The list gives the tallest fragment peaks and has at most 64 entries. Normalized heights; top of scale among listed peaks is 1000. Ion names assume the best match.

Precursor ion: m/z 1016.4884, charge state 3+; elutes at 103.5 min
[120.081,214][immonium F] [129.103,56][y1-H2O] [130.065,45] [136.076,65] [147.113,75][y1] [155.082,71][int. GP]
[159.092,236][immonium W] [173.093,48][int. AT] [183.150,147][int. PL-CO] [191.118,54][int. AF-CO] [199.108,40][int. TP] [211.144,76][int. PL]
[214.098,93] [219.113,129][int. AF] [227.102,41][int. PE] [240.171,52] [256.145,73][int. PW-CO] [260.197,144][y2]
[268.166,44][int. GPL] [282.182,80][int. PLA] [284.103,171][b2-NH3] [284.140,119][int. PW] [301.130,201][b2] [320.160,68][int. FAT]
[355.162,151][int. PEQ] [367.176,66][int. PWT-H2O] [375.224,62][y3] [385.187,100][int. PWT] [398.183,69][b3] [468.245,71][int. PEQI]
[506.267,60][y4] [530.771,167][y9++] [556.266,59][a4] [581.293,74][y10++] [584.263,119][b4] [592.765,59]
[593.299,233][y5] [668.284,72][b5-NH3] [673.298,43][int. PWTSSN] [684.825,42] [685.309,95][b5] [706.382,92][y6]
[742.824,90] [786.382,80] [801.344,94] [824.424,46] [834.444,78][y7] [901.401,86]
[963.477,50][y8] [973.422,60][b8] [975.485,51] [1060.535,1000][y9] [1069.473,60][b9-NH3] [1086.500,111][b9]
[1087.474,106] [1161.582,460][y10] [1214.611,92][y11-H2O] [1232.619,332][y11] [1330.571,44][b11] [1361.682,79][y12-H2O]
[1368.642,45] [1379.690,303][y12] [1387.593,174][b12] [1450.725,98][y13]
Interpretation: WNPWTSSNIDEGPLAFATPEQISMDLK
Match confidence: confident
Lower-ranked matches: none found
Modified residues: none
Formula: C137H203N33O44S
Calculated mass: 3046.4382 Da
Mass error: +1.7 ppm
Backbone bonds with an ion: 21 of 26
Organism: Homo sapiens
Measured neutral mass: 3046.443 Da

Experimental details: The sample comes from Homo sapiens. Sample conditions: material: kidney tissue; method: LC-MS/MS, Q Exactive HF. Ions fragmented via HCD.